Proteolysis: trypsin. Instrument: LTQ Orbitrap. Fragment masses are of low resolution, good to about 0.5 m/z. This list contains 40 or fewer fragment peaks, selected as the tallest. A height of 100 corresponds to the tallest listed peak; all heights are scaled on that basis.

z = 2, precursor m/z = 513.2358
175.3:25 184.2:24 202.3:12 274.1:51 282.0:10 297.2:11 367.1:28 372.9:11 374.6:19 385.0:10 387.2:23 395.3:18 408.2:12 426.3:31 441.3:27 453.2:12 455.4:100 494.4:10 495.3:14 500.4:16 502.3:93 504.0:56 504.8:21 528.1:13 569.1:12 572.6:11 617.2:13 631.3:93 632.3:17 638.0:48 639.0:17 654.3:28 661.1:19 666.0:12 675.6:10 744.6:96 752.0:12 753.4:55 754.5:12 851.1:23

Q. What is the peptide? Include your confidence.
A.
- S(ph)GGLEDLVR (confidence 0.99)

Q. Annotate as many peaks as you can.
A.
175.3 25 y1
184.2 24 b3-98
202.3 12 ?
274.1 51 y2
282.0 10 b3
297.2 11 b4-98
367.1 28 ?
372.9 11 y6(2+)
374.6 19 ?
385.0 10 ?
387.2 23 y3
395.3 18 ?
408.2 12 ?
426.3 31 b5-98
441.3 27 ?
453.2 12 ?
455.4 100 ?
494.4 10 ?
495.3 14 ?
500.4 16 ?
502.3 93 y4
504.0 56 p-18(2+)
504.8 21 ?
528.1 13 ?
569.1 12 ?
572.6 11 ?
617.2 13 ?
631.3 93 y5
632.3 17 y5+i
638.0 48 ?
639.0 17 ?
654.3 28 b7-98
661.1 19 ?
666.0 12 ?
675.6 10 ?
744.6 96 y6
752.0 12 ?
753.4 55 b8-98
754.5 12 b8-98+i
851.1 23 ?

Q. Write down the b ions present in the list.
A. b3.

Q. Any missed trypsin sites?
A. Zero.

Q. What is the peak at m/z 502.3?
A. The peak at m/z 502.3 belongs to y4, i.e. the last 4 residues (DLVR), charge 1+.